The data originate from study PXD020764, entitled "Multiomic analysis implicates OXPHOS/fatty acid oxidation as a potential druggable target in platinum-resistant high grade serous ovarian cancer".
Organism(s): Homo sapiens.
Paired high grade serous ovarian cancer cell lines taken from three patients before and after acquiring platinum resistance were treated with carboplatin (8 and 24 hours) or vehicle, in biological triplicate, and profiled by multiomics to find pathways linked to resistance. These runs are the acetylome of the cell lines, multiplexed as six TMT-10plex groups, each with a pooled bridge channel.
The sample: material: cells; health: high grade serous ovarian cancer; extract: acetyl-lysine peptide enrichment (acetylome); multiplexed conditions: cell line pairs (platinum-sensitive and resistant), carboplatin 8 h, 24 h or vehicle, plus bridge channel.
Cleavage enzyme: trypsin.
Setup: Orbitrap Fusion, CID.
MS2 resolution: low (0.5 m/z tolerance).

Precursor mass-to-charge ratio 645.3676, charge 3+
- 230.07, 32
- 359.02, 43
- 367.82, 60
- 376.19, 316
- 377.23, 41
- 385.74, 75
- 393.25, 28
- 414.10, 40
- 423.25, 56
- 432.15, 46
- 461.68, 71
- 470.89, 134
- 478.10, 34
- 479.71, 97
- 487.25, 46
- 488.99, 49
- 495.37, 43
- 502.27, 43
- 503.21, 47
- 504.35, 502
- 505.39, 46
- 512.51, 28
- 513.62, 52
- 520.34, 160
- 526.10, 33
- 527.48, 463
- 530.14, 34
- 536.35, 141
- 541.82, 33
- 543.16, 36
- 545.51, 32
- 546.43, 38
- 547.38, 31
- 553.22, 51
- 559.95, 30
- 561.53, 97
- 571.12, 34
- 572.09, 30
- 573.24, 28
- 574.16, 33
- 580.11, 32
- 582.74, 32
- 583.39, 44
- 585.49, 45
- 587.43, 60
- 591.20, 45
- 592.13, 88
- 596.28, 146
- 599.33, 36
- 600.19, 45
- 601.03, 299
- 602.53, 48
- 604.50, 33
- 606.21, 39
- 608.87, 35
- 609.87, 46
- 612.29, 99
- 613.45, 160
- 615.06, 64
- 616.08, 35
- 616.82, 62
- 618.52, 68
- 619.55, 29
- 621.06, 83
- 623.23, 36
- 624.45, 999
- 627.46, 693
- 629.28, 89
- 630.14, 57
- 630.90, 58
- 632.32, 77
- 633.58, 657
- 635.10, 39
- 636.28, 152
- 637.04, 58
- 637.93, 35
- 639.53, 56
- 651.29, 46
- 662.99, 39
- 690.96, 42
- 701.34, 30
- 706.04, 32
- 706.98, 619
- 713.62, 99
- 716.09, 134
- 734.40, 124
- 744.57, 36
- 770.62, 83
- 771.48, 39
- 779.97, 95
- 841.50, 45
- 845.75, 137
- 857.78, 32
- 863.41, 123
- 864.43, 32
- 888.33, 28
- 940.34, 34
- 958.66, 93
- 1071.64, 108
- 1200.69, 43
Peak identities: y1 376.19, y2 504.35, y3 633.58, y4 734.40, y5 863.41, b4 713.62, b5 770.62, b7 958.66, b8 1071.64, b8++ 536.35, b9 1200.69, b9++ 601.03, b11++ 716.09, b12++ 779.97, b7-H2O++ 470.89, b8-H2O++ 527.48, b9-H2O++ 592.13, b11-H2O++ 706.98, b7++ or y6-H2O++ 479.71, y1 isotope 377.23, y2 isotope 505.39, b5 isotope 771.48, y5 isotope 864.43
Leading candidate: [TMT6plex]-IAEK[Acetyl]GSTIETEQK[TMT6plex] [99%]
Modifications: a TMT 6/10/11-plex tag on the N-terminus, acetylation on K4 and a TMT 6/10/11-plex tag on K13 | Molecular formula: C78[13C]8H146N18[15N]2O29 | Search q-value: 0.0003 | Protein: Protein enabled homolog (ENAH, Q8N8S7) | Residues: 458-470 | Residues the ladder does not order: I1-K4, S6-T7